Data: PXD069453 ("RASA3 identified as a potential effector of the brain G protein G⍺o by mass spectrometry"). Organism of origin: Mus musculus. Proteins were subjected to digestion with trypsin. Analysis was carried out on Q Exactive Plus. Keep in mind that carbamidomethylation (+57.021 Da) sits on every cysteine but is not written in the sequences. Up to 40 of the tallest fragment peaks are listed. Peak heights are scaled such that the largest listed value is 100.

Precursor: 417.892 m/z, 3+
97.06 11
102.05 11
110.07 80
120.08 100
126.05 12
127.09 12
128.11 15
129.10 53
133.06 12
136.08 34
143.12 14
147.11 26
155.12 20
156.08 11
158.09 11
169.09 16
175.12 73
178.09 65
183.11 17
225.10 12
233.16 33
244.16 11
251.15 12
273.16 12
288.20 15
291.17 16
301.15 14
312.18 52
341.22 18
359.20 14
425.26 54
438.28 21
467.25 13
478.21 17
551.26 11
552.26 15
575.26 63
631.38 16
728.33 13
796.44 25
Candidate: [Acetyl]-YIHSANVLHR 80%
Neutral mass: 1250.654 Da
Matched peaks: 110.07 is imm H, 136.08 is imm Y, 158.09 is y1-NH3, 175.12 is y1, 178.09 is a1, 225.10 is int. HS, 251.15 is int. IH, 291.17 is a2, 301.15 is b2-H2O, 312.18 is y2, 425.26 is y3, 467.25 is y8²⁺, 728.33 is b6, 796.44 is y7